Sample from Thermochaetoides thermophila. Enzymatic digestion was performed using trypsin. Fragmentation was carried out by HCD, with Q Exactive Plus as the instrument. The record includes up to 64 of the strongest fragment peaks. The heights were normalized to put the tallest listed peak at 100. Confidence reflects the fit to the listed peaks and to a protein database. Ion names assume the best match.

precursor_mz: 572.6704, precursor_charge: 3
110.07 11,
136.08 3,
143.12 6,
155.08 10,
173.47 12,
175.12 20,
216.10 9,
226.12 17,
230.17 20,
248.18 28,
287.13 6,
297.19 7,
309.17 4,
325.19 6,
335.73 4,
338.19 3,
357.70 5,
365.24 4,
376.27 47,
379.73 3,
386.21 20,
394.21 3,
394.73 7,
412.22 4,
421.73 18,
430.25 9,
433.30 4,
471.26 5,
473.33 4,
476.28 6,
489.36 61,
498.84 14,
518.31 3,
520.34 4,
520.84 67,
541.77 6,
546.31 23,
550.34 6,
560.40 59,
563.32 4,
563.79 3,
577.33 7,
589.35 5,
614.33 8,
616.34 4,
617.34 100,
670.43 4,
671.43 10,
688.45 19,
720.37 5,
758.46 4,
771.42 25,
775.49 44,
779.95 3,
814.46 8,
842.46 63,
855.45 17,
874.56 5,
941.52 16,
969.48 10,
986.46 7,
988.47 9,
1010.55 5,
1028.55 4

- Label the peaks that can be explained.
  m/z 376.27: y1 +K[TMT6plex]
m/z 489.36: y2 +L
m/z 560.40: y3 +A
m/z 688.45: y4 +Q
m/z 775.49: y5 +S
m/z 874.56: y6 +V
m/z 550.34: y9^2 +PGA
m/z 546.31: b4
m/z 617.34: b5 +A
m/z 771.42: b7 +PG
m/z 842.46: b8 +A
m/z 941.52: b9 +V
m/z 1028.55: b10 +S
m/z 671.43: y4-NH3
m/z 758.46: y5-NH3
m/z 379.73: y5-NH3^2
m/z 1010.55: b10-H2O
m/z 518.31: a4
m/z 589.35: a5
m/z 814.46: a8
m/z 155.08: int PG
m/z 216.10: int SQ
m/z 226.12: int APG
m/z 287.13: int SQA
m/z 325.19: int PGAV
m/z 412.22: int PGAVS
m/z 230.17: tag ion

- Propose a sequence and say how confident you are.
  [TMT6plex]-ASSAAPGAVSQALK[TMT6plex] (confidence 0.99)

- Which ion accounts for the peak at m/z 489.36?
  mz=489.36; ion=y2; description=the last 2 residues (LK), charge 1+